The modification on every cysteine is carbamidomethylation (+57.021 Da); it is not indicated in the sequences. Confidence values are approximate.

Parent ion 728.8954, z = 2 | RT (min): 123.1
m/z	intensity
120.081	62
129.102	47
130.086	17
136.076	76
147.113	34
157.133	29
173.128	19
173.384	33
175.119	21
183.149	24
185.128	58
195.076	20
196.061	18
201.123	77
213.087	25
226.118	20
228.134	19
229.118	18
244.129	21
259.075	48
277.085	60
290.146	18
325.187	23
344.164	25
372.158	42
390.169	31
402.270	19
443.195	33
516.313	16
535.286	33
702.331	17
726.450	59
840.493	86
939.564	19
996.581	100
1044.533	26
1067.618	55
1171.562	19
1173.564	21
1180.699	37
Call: EM[+15.9949]LAGVNPIIIS[+27.9949]R
Est. probability: 0.90
Molecular formula: C63H109N17O20S
Theoretical neutral mass: 1455.7756 Da
Precursor mass error: +0.5 ppm
Matched intensity: 61%
Bond coverage: 9 of 12
Neutral mass: 1455.776 Da
Order taken from the database: E1-M2, P8-I9
Peak identities: {"int(LA-CO)": 157.133, "y(1)": 175.119, "int(LA)": 185.128, "int(IS[+27.9949]-CO)": 201.123, "b(2)-CH4SO": 213.087, "int(AGV)": 228.134, "int(IS[+27.9949])": 229.118, "b(2)-H2O": 259.075, "b(2)": 277.085, "y(2)": 290.146, "int(NPI)": 325.187, "b(3)-H2O": 372.158, "b(3)": 390.169, "b(4)-H2O": 443.195, "y(4)": 516.313, "y(6)": 726.450, "y(7)": 840.493, "y(8)": 939.564, "y(9)": 996.581, "y(10)": 1067.618, "y(11)": 1180.699}

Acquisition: Experimental condition: organism: human gut microbiota; material: fecal microbes (stool). Proteolysis: trypsin. The fragmentation method was HCD, and the measurements were made on Orbitrap Fusion.